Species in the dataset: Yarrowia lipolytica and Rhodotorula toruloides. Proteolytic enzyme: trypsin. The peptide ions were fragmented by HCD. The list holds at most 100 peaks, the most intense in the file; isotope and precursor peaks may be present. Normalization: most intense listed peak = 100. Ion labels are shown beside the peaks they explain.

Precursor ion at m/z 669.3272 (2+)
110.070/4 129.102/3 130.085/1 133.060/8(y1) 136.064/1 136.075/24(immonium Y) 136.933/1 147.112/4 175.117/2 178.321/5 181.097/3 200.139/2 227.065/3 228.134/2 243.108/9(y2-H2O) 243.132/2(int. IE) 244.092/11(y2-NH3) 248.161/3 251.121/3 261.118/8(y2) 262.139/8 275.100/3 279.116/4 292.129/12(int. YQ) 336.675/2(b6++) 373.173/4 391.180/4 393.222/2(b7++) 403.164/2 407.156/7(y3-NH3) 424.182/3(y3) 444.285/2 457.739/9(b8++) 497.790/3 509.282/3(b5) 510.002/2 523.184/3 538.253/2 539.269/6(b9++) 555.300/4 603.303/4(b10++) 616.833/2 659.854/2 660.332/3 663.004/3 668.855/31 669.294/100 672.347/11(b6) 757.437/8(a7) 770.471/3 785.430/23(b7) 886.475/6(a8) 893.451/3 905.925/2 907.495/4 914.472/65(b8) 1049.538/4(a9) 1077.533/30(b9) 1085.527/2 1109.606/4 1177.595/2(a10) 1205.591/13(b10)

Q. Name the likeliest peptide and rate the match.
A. RPPSAYIEYQN
Match confidence: 99%

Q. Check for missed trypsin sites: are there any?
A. None were missed.

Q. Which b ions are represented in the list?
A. b5, b6, b7, b8, b9 and b10.

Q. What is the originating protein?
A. Hmg20b-like protein (Rt10032_c01g0308, A0A511K7G7, Rhodotorula toruloides), residues 112 to 122 (other genes whose proteins hold it: 3).